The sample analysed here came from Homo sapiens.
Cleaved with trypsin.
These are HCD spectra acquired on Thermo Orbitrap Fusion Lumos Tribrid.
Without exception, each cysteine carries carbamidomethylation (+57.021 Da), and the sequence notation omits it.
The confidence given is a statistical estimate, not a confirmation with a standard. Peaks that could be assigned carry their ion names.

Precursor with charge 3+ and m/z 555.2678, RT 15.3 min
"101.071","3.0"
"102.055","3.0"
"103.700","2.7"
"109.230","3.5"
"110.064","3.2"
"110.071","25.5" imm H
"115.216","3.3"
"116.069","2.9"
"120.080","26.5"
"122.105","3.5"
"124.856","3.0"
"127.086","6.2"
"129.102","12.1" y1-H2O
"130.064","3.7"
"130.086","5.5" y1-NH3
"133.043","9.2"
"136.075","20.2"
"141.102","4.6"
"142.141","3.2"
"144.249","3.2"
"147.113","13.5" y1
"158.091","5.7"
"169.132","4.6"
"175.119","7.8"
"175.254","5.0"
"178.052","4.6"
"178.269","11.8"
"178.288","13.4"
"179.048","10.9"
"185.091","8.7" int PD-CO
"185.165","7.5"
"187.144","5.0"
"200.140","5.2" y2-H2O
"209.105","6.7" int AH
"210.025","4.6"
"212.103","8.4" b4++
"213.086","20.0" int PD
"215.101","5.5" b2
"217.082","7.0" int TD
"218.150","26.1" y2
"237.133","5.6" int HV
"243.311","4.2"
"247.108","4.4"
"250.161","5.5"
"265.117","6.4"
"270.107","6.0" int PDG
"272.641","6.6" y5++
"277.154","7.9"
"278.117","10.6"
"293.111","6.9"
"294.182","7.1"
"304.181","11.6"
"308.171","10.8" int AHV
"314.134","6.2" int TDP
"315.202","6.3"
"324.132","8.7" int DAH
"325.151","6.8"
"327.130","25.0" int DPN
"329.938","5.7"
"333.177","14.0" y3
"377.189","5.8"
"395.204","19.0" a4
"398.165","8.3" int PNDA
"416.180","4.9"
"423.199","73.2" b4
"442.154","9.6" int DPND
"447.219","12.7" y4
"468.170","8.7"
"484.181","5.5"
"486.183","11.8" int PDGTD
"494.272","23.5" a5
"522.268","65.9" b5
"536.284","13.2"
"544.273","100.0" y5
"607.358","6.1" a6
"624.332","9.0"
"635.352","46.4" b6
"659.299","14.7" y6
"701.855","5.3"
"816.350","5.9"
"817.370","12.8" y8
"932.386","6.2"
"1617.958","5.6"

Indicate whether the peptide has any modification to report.
No, there is none to report.

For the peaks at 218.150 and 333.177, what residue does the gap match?
Measured gap 115.027 versus residue mass 115.027: a match to aspartate (D).

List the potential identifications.
#1 VDAHVIPDGTDPNDAK (confidence 99%)

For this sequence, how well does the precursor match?
Error in ppm: -2.0 (calculated m/z 555.2689).

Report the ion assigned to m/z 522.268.
m/z 522.268 is assigned as b5, that is, the first 5 residues (VDAHV), charge 1+.

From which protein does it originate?
Semaphorin-3C (SEMA3C, Q99985), residues 224 to 239.